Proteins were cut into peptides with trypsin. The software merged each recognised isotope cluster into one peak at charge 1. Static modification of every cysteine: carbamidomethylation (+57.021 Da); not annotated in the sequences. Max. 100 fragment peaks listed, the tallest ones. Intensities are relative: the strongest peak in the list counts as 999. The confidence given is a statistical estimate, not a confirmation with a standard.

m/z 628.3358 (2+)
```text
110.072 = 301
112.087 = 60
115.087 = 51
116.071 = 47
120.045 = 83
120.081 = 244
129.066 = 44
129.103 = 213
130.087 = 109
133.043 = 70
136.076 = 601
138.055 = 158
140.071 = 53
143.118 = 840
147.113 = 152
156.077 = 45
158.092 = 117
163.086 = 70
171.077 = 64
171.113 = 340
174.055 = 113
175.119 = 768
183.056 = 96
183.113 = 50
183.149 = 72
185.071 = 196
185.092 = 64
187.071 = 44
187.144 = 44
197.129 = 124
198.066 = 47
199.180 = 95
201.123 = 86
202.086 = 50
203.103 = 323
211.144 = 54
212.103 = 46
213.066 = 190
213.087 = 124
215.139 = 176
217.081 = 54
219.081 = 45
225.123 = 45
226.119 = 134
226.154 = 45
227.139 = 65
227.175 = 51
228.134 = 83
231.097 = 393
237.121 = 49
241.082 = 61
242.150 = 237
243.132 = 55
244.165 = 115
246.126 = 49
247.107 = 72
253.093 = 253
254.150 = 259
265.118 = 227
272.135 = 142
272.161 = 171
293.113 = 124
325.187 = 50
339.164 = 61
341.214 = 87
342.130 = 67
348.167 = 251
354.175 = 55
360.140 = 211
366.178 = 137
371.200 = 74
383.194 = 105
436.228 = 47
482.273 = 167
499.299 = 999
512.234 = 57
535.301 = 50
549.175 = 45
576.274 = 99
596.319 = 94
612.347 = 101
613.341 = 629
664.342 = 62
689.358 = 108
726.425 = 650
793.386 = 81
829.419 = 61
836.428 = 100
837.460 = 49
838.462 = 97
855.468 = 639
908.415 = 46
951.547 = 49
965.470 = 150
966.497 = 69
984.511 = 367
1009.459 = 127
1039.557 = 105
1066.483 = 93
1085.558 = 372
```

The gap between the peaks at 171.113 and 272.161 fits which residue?
The spacing of 101.048 matches threonine (T), whose residue mass is 101.048.

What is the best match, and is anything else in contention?
GITEELNPQVR
Conf.: 0.99

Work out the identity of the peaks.
112.087 imm(R-NH3); 143.118 a2; 158.092 y1-NH3; 171.113 b2; 175.119 y1; 187.144 int. IT-CO; 197.129 int. IT-H2O; 203.103 int. TE-CO; 212.103 int. NP; 213.087 int. TE-H2O; 215.139 int. IT; 225.123 int. EL-H2O; 226.119 int. PQ; 228.134 int. LN; 231.097 int. TE; 243.132 int. EL; 244.165 a3; 254.150 b3-H2O; 272.161 b3; 325.187 int. LNP; 342.130 int. TEE-H2O; 360.140 int. TEE; 383.194 b4-H2O; 482.273 y4-NH3; 499.299 y4; 512.234 b5-H2O; 596.319 y5-NH3; 613.341 y5; 726.425 y6; 837.460 y7-H2O; 855.468 y7; 966.497 y8-H2O; 984.511 y8; 1085.558 y9

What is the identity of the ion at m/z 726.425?
What appears at m/z 726.425 is y6, namely the last 6 residues (LNPQVR), charge 1+.

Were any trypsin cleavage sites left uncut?
There are none.